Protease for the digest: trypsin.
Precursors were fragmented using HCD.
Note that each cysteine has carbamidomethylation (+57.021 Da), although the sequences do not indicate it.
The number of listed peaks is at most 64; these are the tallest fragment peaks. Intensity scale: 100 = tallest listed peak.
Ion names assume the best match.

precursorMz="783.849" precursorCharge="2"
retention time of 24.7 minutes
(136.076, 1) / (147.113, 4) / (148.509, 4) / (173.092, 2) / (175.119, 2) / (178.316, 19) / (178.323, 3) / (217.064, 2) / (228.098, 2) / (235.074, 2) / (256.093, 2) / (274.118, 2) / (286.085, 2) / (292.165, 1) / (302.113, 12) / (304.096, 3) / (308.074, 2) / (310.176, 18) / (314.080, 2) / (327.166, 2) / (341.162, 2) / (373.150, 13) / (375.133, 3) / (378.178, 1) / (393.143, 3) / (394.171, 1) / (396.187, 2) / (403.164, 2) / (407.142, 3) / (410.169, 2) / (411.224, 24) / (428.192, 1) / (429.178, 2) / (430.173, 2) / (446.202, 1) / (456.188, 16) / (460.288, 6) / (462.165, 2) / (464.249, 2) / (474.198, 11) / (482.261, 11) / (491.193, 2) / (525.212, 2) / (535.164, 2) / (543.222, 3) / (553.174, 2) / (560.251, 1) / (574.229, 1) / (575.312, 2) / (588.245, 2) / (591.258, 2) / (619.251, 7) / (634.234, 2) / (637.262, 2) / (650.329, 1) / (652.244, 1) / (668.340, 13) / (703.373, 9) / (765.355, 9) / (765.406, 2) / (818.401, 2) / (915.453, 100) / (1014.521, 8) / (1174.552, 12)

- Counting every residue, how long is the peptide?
  The peptide is 14 residues long.

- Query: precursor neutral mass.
  The m/z less the proton mass (1.00728), all multiplied by 2, is 1565.683 Da.

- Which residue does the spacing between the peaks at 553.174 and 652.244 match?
  The residue mass of valine (V) is 99.068, which matches the gap of 99.070.

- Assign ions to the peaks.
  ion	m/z
y1 +R	175.12
y4 +TAI	460.29
y5 +D	575.31
y6 +Q	703.37
y7 +D	818.40
y8 +P	915.45
y9 +V	1014.52
y10 +C	1174.55
b4	393.14
b5 +C	553.17
b6 +V	652.24
b3-H2O	228.10
b4-H2O	375.13
b5-H2O	535.16
b6-CH4SO	588.25
b6-H2O	634.23
int TA	173.09
int SM[+15.9949]-H2O	217.06
int SM[+15.9949]	235.07
int M[+15.9949]C	308.07
int M[+15.9949]CV	407.14

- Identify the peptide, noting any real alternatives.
  1. ASSM[+15.9949]CVPDQDTAIR, confident, 99%

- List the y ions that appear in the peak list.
  y1, y4, y5, y6, y7, y8, y9 and y10.

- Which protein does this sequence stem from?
  Immunoglobulin heavy constant mu (IGHM, P01871), residues 210 to 223 (not unique: other genes encoding it, 1).